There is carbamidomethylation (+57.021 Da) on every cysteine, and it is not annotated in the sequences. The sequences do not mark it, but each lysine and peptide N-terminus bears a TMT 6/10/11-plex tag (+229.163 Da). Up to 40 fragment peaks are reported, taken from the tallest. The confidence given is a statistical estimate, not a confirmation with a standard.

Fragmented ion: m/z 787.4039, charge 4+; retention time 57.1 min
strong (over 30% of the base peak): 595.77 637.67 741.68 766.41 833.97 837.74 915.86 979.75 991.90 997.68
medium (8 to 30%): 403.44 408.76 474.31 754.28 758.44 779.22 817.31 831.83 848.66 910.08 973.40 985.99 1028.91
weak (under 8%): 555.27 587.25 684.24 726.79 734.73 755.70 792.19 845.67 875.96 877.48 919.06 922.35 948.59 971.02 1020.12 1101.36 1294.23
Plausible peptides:
#1 YEDNKGSNDTIFDNEAKDVER | very strong, 99%
Mods: only the fixed ones
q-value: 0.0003
Precursor neutral mass: 3145.586 Da
Residues the ladder does not order: N4-K5, G6-D9, N14-E15, A16-D18, V19-R21
Marked peaks:
y3	403.44
y8 2+	595.77
y10 2+	726.79
b9 2+	741.68
b10 2+	792.19
y18-H2O 3+ or y18-NH3 3+	831.83
y18 3+	837.74
b11 2+	848.66
y19 3+	875.96
b18 3+	915.86
y20 3+	919.06
b12 2+	922.35
b13 2+	979.75
y15 2+ or b20 3+	991.90
y16 2+	1020.12
b15 2+	1101.36

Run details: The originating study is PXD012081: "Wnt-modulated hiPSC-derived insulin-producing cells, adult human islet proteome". Derived from Homo sapiens. Conditions of this sample: run type: fraction series; material: hiPSC-derived pancreatic endocrine cells and adult pancreatic islets (mixed in TMT pool); extract: basic pH reversed-phase peptide fraction. The digest was prepared with trypsin. Fragmentation was carried out by CID, with Orbitrap Fusion as the instrument. MS2 resolution: low (0.5 m/z tolerance).